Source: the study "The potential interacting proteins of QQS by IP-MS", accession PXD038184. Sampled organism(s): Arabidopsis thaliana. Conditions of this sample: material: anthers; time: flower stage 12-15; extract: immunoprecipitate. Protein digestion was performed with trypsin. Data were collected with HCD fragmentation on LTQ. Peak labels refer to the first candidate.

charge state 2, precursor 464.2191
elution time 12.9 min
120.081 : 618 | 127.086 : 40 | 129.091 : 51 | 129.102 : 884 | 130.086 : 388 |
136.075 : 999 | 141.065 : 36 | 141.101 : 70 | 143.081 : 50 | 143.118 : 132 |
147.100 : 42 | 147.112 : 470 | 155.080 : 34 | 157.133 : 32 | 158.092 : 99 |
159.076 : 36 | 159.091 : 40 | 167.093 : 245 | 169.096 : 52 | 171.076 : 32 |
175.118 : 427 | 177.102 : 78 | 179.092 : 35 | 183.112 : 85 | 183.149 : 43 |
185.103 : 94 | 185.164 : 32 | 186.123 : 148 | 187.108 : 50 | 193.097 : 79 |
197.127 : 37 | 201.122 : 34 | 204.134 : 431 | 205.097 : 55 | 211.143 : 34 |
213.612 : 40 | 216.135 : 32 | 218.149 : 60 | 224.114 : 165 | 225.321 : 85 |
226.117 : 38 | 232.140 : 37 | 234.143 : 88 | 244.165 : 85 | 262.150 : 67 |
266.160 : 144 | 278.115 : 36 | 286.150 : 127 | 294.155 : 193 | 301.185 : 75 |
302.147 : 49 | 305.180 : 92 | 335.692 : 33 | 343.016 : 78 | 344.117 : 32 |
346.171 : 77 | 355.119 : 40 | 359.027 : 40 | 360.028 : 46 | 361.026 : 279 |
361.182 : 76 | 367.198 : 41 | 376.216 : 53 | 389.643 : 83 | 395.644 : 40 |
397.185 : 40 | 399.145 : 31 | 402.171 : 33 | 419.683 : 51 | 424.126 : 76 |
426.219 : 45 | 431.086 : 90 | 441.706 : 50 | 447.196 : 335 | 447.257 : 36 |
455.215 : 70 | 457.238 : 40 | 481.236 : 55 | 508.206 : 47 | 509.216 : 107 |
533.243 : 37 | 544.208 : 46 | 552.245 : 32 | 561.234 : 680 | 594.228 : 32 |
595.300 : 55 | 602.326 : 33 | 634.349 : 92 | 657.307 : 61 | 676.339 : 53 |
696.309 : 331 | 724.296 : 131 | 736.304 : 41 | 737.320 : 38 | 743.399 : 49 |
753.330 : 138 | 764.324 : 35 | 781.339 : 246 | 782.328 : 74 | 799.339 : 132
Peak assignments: 136.08 = imm Y; 129.10 = y1-H2O+; 561.23 = b4+; 120.08 = imm F; 147.11 = y1+; 204.13 = y2+; 130.09 = y1-NH3+; 447.20 = b3+; 696.31 = a5+; 781.34 = b6+; 186.12 = y2-H2O+; 753.33 = a6+; 724.30 = b5+; 185.10 = b1+; 455.22 = prec-H2O++; 481.24 = y4+; 187.11 = y2-NH3+; 544.21 = b4-NH3+; 367.20 = y3+; 533.24 = a4+
Sequence: [Formyl]-RFDNYGK
Match confidence: 90%
Other possibilities: -
Formula: C41H58N12O13
Share of listed intensity explained: 53%
Cleavages seen: 5 of 6
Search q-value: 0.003
Observed mass: 926.424 Da
Order not shown by the fragments: F2-D3